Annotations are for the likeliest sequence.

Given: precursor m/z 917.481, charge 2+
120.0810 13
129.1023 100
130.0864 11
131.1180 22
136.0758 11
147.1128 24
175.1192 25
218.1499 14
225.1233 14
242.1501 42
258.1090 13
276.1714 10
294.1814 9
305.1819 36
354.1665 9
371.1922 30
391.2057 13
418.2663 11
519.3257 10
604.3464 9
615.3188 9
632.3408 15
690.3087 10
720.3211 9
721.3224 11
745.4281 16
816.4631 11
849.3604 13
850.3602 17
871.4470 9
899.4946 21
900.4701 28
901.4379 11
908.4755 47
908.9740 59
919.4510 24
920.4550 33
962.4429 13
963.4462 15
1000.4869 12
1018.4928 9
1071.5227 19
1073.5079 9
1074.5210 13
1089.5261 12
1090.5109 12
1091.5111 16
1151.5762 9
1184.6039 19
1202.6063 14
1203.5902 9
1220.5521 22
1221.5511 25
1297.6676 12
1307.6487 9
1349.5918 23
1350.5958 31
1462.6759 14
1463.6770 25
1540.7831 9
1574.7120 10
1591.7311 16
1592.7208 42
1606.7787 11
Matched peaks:
ion	m/z
Imm-F	120.0810
y1-H2O	129.1023
y1-NH3	130.0864
y1	147.1128
b3	258.1090
y6	745.4281
p-H2O^2	908.4755
p-NH3^2	908.9740
b10-H2O	1071.5227
b10	1089.5261
b11	1220.5521
b11 iso1	1221.5511
b12	1349.5918
b12 iso1	1350.5958
b13	1462.6759
Potential peptides:
1. ADAVREATFQMELPKK | highly likely, 90%
Modifications: none | Elemental formula: C80H132N22O25S | Explained intensity: 36% | Bond coverage: 6 of 15 | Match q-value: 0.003 | Observed mass: 1832.947 Da

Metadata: Sample details: strain: H9c2. Proteolytic enzyme: trypsin. The experiment used HCD for fragmentation.